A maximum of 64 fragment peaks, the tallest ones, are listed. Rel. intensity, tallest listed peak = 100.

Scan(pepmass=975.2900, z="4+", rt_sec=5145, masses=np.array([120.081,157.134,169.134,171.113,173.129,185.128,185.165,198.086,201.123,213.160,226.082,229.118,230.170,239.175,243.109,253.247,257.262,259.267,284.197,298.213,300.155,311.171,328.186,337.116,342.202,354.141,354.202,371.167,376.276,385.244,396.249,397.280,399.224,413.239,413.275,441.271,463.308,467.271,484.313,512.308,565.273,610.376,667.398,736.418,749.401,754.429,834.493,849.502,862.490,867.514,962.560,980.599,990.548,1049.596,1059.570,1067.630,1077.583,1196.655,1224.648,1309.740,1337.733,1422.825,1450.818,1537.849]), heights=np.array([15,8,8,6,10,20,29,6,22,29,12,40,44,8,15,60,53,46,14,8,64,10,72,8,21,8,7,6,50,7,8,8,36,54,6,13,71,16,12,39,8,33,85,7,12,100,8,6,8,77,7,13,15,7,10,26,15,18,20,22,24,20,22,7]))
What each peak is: y1 +K(+229.16) = 376.276, y2 +S = 463.308, y3 +F = 610.376, y4 +G = 667.398, y5 +S = 754.429, y6 +L = 867.514, y7 +I = 980.599, y8 +S = 1067.630, y27+++ = 1059.570, b2 +VL = 213.160, b3 +D = 328.186, b4 +L = 441.271, b5 +A = 512.308, y5-H2O = 736.418, y6-H2O = 849.502, a2 = 185.165, a4 = 413.275, a5 = 484.313, internal-LA-CO = 157.134, internal-LS-CO = 173.129, internal-LA = 185.128, internal-LS = 201.123, internal-LD = 229.118, internal-NQ = 243.109, internal-LAI = 298.213, internal-DLA = 300.155, internal-PVN = 311.171, internal-LDL = 342.202, internal-QNQ = 371.167, internal-LDLA = 413.239, internal-PVNR = 467.271, imm. F = 120.081, tag ion = 230.170
Peptide matches: {"VLDLAIPVNRPGQIQSFLLSGNQNQQSILSGFSK(+229.16)": "uncertain", "VLDLAIPVNRPGQLQSFLLSGNQNQQSILSGFSK(+229.16)": "uncertain"}
Mass alone cannot separate the I and L versions.

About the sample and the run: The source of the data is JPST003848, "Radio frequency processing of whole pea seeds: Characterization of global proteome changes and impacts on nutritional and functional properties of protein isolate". The specimen is from Lathyrus oleraceus subsp. oleraceus. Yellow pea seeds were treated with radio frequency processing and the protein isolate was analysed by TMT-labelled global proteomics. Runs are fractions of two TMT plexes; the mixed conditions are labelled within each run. Sample conditions: material: seed protein isolate. Digest: trypsin. Acquired on Q Exactive.